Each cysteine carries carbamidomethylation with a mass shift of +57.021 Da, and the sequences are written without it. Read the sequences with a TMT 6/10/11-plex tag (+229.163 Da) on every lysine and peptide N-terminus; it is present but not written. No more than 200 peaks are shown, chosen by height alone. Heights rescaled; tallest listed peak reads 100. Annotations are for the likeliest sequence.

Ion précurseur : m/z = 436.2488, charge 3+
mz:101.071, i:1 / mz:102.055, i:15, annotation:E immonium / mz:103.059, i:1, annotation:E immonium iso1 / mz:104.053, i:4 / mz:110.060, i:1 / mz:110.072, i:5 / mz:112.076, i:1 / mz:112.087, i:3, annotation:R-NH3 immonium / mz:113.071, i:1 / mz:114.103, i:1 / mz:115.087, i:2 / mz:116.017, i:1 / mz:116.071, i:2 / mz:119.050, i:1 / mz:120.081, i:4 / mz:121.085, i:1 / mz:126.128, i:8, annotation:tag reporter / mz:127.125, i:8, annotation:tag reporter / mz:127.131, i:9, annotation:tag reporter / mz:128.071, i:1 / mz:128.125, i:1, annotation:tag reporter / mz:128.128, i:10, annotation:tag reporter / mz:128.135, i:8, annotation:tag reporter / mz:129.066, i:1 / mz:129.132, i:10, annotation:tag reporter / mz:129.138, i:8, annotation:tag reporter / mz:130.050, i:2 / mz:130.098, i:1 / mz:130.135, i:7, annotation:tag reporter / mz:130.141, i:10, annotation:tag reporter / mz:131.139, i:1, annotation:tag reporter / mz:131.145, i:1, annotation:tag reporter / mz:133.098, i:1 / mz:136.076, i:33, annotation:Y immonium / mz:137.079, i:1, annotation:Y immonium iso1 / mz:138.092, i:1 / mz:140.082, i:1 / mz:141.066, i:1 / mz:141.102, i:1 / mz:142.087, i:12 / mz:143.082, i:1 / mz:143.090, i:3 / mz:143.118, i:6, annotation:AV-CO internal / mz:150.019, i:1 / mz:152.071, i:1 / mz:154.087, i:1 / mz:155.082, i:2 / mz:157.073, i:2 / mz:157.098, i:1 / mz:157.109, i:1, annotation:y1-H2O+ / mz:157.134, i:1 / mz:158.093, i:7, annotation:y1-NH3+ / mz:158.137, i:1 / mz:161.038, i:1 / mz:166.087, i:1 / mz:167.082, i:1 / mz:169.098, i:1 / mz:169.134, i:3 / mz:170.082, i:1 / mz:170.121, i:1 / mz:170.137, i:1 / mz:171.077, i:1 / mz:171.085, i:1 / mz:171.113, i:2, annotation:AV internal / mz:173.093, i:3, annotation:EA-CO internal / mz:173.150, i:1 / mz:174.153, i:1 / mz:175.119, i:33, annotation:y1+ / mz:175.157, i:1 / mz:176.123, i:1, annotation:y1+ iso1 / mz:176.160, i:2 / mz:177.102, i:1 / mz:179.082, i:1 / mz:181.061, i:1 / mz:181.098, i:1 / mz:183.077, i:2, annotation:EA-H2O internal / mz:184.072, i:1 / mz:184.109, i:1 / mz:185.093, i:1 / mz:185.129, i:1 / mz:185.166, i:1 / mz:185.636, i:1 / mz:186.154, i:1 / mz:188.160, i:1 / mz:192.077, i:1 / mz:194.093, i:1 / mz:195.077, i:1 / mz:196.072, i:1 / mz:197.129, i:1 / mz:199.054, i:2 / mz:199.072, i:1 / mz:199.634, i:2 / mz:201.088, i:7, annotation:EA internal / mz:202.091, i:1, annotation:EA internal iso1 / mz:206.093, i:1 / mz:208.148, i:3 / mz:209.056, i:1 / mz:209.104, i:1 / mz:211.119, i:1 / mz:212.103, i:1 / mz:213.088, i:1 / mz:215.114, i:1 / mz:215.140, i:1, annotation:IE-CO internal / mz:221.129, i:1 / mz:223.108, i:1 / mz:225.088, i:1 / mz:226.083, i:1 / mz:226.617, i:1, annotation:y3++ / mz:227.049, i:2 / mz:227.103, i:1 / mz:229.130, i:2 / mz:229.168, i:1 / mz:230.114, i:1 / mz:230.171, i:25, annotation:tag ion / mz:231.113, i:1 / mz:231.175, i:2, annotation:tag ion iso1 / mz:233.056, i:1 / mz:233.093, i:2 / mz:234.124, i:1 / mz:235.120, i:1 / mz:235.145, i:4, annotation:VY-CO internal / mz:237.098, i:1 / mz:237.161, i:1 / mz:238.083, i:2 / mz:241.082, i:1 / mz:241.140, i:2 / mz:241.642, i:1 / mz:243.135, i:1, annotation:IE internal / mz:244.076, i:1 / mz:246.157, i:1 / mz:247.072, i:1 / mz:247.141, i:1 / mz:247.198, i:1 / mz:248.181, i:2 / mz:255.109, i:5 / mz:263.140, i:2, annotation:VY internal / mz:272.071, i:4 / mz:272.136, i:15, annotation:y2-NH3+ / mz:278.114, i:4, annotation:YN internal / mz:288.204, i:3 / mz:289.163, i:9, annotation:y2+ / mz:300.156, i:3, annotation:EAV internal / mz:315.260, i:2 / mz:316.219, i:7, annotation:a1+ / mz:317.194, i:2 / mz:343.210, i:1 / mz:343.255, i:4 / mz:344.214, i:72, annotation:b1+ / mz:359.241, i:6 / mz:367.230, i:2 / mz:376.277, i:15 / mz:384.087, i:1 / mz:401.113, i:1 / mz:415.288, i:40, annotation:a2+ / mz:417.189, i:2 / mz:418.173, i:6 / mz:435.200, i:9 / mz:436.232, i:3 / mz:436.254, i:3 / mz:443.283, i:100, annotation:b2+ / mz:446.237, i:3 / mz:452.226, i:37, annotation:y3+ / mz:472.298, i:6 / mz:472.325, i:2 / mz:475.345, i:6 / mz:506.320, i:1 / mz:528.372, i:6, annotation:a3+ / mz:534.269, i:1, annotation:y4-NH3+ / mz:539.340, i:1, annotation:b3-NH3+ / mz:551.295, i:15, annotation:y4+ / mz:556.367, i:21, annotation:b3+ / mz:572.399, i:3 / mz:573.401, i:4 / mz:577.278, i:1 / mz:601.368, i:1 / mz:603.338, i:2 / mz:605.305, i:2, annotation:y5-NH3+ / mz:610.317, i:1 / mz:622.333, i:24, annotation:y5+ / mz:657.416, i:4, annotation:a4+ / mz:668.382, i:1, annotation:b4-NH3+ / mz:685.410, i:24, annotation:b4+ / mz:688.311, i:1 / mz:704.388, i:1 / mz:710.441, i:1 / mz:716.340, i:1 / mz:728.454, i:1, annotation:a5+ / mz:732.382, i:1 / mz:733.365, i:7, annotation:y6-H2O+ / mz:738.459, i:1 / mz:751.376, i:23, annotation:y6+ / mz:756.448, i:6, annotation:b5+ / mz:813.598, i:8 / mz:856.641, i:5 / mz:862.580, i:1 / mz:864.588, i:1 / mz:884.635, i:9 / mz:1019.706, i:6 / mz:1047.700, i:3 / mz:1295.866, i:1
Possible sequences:
1. NVIEAVYNR (secure)
Modifications: only the fixed ones
Formula: C55[13C]4H96N15[15N]O17
Precursor error: +0.1 ppm
Intensity explained: 73%
Bond coverage: 8 of 8
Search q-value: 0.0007
Source protein: Protein phosphatase 1A (PPM1A, P35813)
Location: 356-364
Organism: Homo sapiens
Order taken from the database: none

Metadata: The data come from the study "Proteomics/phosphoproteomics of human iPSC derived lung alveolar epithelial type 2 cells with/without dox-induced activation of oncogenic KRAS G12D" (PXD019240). The sample was taken from Homo sapiens. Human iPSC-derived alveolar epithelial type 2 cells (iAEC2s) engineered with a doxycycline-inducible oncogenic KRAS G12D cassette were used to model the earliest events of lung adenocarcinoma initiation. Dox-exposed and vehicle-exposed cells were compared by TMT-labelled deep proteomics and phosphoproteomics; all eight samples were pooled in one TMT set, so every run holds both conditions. Recorded for this sample: strain: iPSC line with NKX2-1 GFP and SFTPC tdTomato reporters; material: iPSC-derived alveolar epithelial type 2 cells; genotype: doxycycline-inducible KRAS G12D in AAVS1; extract: whole proteome; tmt mix: doxycycline vs vehicle. Proteolysis was carried out with trypsin. Data acquired on Q Exactive HF-X. Charge deconvolution was applied to those fragments whose charge was readable.